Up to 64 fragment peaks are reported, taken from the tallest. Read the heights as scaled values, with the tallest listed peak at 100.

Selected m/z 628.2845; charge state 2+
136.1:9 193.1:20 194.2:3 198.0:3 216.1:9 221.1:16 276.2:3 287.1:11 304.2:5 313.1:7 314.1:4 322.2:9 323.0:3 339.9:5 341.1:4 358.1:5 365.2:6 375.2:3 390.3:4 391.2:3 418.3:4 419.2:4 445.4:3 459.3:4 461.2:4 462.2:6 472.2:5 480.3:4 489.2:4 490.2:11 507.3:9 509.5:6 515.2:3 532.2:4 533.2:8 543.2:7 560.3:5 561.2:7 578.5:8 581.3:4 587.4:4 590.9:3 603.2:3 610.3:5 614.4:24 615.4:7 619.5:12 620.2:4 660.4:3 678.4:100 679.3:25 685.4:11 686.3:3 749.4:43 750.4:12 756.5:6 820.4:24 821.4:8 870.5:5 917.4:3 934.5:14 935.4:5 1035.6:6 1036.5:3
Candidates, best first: {"GYTNAAPTDM(ox)AK": "99%"}
Chemical formula: C52H82N14O20S | Cleavages seen: 8 of 11 | From protein: cellulase (Ccel_0740, B8I7W1) | Protein's organism: Ruminiclostridium cellulolyticum | Residues the ladder does not order: G1-Y2, M10-K12
Fragment annotation:
136.1,imm(Y)
193.1,a2+
221.1,b2+
304.2,b3-H2O+
322.2,b3+
365.2,y3+
375.2,y7++
418.3,b4-H2O+
462.2,y4-H2O+
480.3,y4+
489.2,b5-H2O+
490.2,b5-NH3+
507.3,b5+
560.3,b6-H2O+
561.2,b6-NH3+
578.5,b6+
581.3,y5+
619.5,prec-H2O++
660.4,y6-H2O+
678.4,y6+
679.3,y6+ 13C
749.4,y7+
750.4,y7+ 13C
820.4,y8+
821.4,y8+ 13C
917.4,y9-NH3+
934.5,y9+
935.4,y9+ 13C
1035.6,y10+
1036.5,y10+ 13C

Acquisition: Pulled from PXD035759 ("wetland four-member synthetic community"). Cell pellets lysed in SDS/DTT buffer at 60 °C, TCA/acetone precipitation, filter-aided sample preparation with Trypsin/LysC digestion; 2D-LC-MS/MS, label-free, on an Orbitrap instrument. Enzymatic digestion was performed using trypsin. Instrument: LTQ Orbitrap Elite (fragmentation by HCD). Fragments were measured at unit resolution, so match them within 0.5 m/z.